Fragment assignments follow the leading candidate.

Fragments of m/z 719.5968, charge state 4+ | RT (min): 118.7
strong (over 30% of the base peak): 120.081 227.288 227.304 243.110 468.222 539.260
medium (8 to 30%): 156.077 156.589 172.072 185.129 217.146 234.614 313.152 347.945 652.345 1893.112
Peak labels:
- 468.222: y4
- 539.260: y5
- 243.110: b3
- 120.081: imm. F
- 234.614: y4++
- 652.345: y6
- 172.072: b2
- 156.077: y1
- 313.152: int. PTN
- 185.129: int. AI
Sequence: GNAAFSSGDFTTAINHFTEAIALAPTNH
Probability: 60%
Precursor neutral mass: 2874.358 Da

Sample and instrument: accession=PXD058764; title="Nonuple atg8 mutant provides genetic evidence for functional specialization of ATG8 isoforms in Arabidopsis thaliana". Organism of origin: Arabidopsis thaliana. Recorded for this sample: strain: Col-0; material: seedlings, 7-day-old; extract: streptavidin pull-down of biotinylated proteins, on-bead trypsin digest. The proteins were cleaved with trypsin. Measured on Orbitrap Exploris 480 (HCD).